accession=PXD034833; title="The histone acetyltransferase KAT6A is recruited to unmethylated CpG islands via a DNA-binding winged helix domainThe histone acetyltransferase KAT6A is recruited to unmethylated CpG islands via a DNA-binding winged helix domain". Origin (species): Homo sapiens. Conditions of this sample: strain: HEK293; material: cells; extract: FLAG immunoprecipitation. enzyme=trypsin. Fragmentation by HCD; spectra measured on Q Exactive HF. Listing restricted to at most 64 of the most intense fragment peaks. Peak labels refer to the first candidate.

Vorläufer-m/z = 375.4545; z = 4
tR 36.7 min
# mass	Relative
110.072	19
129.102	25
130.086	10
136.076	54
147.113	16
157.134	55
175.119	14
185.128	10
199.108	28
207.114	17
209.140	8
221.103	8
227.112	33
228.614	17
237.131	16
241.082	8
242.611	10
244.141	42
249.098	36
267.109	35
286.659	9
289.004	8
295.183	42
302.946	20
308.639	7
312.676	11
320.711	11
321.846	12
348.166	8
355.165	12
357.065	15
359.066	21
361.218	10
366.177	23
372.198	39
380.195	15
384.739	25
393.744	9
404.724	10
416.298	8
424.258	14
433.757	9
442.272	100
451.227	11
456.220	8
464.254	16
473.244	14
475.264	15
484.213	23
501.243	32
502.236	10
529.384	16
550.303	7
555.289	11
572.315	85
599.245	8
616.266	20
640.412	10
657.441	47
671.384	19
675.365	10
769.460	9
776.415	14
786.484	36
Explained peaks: y1-H2O = 129.102, y1-NH3 = 130.086, y1 = 147.113, b2-NH3 = 227.112, b4-NH3^2 = 242.611, b2 = 244.141, y7^3 = 295.183, b5^2 = 308.639, y5-NH3^2 = 320.711, b3 = 372.198, y6-H2O^2 = 384.739, y6^2 = 393.744, y3 = 416.298, y7-NH3^2 = 433.757, y7^2 = 442.272, a4 = 473.244, b4-NH3 = 484.213, b4 = 501.243, y4 = 529.384, b5-NH3 = 599.245, b5 = 616.266, y5-NH3 = 640.412, y5 = 657.441, y6-NH3 = 769.460, y6 = 786.484
Best hit: SRQEDPEQLRLK
Posterior probability: 99%
Modifications: none | Precursor error: -0.7 ppm | Cleavages seen: 9 of 11 | Protein: Transcription initiation factor TFIID subunit 4 (TAF4, O00268) | Order not shown by the fragments: S1-R2, R10-L11